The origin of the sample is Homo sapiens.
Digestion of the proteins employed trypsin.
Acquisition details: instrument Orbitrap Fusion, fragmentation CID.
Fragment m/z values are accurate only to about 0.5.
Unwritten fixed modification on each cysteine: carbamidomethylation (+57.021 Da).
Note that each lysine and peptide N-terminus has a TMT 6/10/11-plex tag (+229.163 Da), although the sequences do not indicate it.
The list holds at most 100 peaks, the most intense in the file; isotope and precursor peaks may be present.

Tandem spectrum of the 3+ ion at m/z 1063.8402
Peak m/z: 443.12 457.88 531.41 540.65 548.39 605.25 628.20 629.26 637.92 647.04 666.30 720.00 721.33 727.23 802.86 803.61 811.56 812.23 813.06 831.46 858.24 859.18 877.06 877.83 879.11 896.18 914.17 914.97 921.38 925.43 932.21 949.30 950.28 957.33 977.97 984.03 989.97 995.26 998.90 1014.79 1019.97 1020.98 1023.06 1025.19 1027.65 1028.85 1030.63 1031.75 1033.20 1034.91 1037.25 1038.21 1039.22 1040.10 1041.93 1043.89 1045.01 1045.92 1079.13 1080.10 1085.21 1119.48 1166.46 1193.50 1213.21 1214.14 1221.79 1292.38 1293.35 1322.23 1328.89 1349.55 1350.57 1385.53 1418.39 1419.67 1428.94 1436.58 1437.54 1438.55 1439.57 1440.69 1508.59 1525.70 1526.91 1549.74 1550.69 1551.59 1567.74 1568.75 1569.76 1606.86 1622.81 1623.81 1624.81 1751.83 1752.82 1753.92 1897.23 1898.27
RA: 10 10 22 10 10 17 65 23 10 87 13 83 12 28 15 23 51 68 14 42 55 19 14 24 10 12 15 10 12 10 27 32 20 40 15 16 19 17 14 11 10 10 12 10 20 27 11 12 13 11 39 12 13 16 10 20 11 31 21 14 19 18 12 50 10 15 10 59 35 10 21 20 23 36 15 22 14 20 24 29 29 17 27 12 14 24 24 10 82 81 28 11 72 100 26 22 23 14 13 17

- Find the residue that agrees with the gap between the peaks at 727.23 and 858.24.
  Peak-to-peak difference 131.01; matches methionine (M), residue mass 131.04.

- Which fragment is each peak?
  * 720.00 = y12^2
* 1567.74 = b14
* 1568.75 = b14 M+1
* 1622.81 = y14
* 812.23 = y14^2
* 628.20 = y5
* 1292.38 = b11
* 858.24 = y7
* 1193.50 = b10
* 831.46 = b7
* 957.33 = y8
* 1293.35 = b11 M+1
* 949.30 = y17^2
* 1438.55 = y12
* 727.23 = y6
* 1508.59 = y13-NH3 or b27^2
* 932.21 = b8
* 877.83 = y15^2
* 1437.54 = y27^2
* 629.26 = y5 M+1
* 1752.82 = b16 M+1
* 1751.83 = b16
* 1436.58 = b13
* 1349.55 = b12
* 859.18 = y7 M+1
* 605.25 = b5
* 998.90 = y18^2
* 1166.46 = b21^2
* 1525.70 = y13
* 443.12 = y3

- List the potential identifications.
    SGSSGPETFNVGSMPSPQQQVMVGQMHR - 99%

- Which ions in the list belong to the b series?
  b5, b7, b8, b10, b11, b12, b13, b14, b16 and b21.